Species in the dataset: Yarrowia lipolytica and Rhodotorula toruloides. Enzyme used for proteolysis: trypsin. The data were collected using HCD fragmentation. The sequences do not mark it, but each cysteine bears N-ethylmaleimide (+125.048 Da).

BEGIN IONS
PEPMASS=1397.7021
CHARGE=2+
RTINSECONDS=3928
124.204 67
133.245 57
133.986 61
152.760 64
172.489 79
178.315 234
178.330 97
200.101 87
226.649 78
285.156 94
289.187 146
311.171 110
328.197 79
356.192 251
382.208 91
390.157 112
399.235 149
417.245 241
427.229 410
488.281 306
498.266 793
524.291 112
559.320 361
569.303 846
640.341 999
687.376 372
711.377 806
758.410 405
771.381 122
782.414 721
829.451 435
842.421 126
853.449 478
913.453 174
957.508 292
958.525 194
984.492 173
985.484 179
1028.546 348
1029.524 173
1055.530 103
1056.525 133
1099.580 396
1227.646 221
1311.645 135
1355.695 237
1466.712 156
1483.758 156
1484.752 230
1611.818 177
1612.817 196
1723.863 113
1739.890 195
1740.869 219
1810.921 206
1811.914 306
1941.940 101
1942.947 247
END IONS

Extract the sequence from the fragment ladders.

With a charge of 2+, the precursor at m/z 1397.7021 amounts to 2793.390 Da as a neutral molecule.

y fragments, read from the C-terminus, starting with one water and one proton (19.018):
y(n) 289.187: +270.169 = a gap (residues unknown)
y(n) 417.245: +128.058 = Q
y(n) 488.281: +71.036 = A
y(n) 559.320: +71.039 = A
y(n) 687.376: +128.056 = Q
y(n) 758.410: +71.034 = A
y(n) 829.451: +71.041 = A
y(n) 957.508: +128.057 = Q
y(n) 1028.546: +71.038 = A
y(n) 1099.580: +71.034 = A
y(n) 1227.646: +128.066 = Q
y(n) 1355.695: +128.049 = Q
y(n) 1483.758: +128.063 = Q
y(n) 1611.818: +128.060 = Q
y(n) 1810.921: +199.103 = a gap, perhaps A + Q
Gap between the last y ion and the whole peptide (MH+): 983.48 = a gap (residues unknown)

b fragments, read from the N-terminus, starting with one proton (1.007):
b(n) 285.156: +284.149 = a gap, perhaps Q + R
b(n) 356.192: +71.036 = A
b(n) 427.229: +71.037 = A
b(n) 498.266: +71.037 = A
b(n) 569.303: +71.037 = A
b(n) 640.341: +71.038 = A
b(n) 711.377: +71.036 = A
b(n) 782.414: +71.037 = A
b(n) 853.449: +71.035 = A
b(n) 984.492: +131.043 = M
b(n) 1055.530: +71.038 = A
b(n) 1311.645: +256.115 = a mass that would fit Q + Q

Across the two ladders, b 1055.530 to the complement of y 1611.818: 128.06 = Q

Sequence with mass gaps: <gap 284.149>AAAAAAAAMAQQQQQAAQAAQAAQ<gap 270.169>.

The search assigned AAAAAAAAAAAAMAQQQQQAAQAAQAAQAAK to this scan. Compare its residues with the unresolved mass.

284.149 Da is AAAA, whose residues add up to 284.148.
270.169 Da is AAK, whose residues add up to 270.169.
The whole peptide comes to 2793.394 Da, against 2793.390 measured.

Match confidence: secure, 99%
Assigned peaks: 200.10: int(AQ) | 285.16: b_4 | 289.19: y_3 | 328.20: a_5 | 356.19: b_5 | 399.24: y_4-H2O | 417.25: y_4 | 427.23: b_6 | 488.28: y_5 | 498.27: b_7 | 559.32: y_6 | 569.30: b_8 | 640.34: b_9 | 687.38: y_7 | 711.38: b_10 | 758.41: y_8 | 782.41: b_11 | 829.45: y_9 | 853.45: b_12 | 957.51: y_10 | 984.49: b_13 | 1028.55: y_11 | 1055.53: b_14 | 1056.53: b_14 isotope | 1099.58: y_12 | 1227.65: y_13 | 1311.65: b_16 | 1355.70: y_14 | 1483.76: y_15 | 1484.75: y_15 isotope | 1611.82: y_16 | 1612.82: y_16 isotope | 1810.92: y_18 | 1811.91: y_18 isotope | 1941.94: y_19